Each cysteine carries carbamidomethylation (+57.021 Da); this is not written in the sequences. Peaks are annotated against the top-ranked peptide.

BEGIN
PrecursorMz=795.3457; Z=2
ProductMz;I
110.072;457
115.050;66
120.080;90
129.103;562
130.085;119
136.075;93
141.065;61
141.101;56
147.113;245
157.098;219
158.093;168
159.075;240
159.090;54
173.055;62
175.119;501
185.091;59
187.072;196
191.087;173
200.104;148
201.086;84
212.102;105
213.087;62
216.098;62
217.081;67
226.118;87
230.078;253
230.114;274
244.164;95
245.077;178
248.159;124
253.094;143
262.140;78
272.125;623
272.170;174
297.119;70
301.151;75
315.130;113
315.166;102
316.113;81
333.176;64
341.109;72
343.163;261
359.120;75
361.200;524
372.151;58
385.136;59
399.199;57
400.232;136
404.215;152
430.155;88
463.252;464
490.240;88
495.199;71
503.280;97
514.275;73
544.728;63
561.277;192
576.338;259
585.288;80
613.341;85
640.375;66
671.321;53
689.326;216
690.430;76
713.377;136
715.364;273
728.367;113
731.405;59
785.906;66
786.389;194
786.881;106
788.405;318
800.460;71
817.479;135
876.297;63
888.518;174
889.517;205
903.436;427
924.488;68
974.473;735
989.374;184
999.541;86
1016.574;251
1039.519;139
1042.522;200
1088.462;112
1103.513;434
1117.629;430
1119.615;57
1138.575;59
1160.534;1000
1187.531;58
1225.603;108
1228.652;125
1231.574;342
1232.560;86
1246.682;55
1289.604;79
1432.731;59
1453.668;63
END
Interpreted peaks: 175.119 is y1 | 361.200 is y2 | 490.240 is y3 | 561.277 is y4 | 788.405 is y6 | 903.436 is y7 | 974.473 is y8 | 1103.513 is y9 | 1160.534 is y10 | 1231.574 is y11 | 115.050 is b2 | 230.078 is b3 | 359.120 is b4 | 430.155 is b5 | 158.093 is y1-NH3 | 671.321 is y5-H2O | 341.109 is b4-H2O | 316.113 is int DEA | 343.163 is int DVQ | 159.090 is immonium W
Hits:
#1 GGDEAGEADVQAEWR, 99%
Molecular formula: C65H96N20O27 | Monoisotopic mass: 1588.6754 Da | Intensity explained: 34% | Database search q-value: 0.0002 | Organism: Streptomyces rimosus | Stretches of unproven order: V10-Q11

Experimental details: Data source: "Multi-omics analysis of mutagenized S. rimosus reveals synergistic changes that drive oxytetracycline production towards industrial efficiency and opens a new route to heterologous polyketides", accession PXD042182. Sample from Streptomyces rimosus subsp. rimosus. Sample conditions: material: cells. Proteins were cut into peptides with trypsin. The mass spectrometer used for acquisition was Q Exactive HF. Where isotope peaks gave a fragment's charge, it was converted to its singly charged m/z.